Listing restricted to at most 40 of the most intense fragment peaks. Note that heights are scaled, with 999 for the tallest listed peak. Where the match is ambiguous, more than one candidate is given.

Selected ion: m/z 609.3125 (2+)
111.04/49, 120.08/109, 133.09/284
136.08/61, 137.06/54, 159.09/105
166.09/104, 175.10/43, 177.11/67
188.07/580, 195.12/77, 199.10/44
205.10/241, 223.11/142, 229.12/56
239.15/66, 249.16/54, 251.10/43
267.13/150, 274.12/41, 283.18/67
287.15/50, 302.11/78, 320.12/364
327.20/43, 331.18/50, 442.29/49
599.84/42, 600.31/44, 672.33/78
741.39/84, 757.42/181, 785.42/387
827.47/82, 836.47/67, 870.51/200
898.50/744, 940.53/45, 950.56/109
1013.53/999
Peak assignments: 205.10 [y1 +W], 320.12 [y2 +D], 672.33 [b6], 785.42 [b7 +I], 898.50 [b8 +L], 1013.53 [b9 +D], 302.11 [y2-H2O], 757.42 [a7], 870.51 [a8], 600.31 [parent-H2O++], 229.12 [LD internal], 159.09 [imm. W]
Top hit: GELRDTILDW [90%]
Calculated mass: 1216.6088 Da; Explained intensity: 57%; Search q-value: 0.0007; From protein: NAD-dependent protein deacylase sirtuin-6 (SIRT6, Q8N6T7); Location: 179-188; Protein's organism: Homo sapiens; Neutral mass: 1216.610 Da; Order taken from the database: G1-T6

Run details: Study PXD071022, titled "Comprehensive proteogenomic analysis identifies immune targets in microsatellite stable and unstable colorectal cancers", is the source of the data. Organism of origin: Homo sapiens. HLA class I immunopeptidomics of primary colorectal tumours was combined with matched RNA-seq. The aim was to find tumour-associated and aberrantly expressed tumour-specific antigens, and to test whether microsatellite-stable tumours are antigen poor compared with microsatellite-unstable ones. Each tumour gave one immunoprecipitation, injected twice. The peptides were measured without protease digestion. Source instrument: Orbitrap Ascend.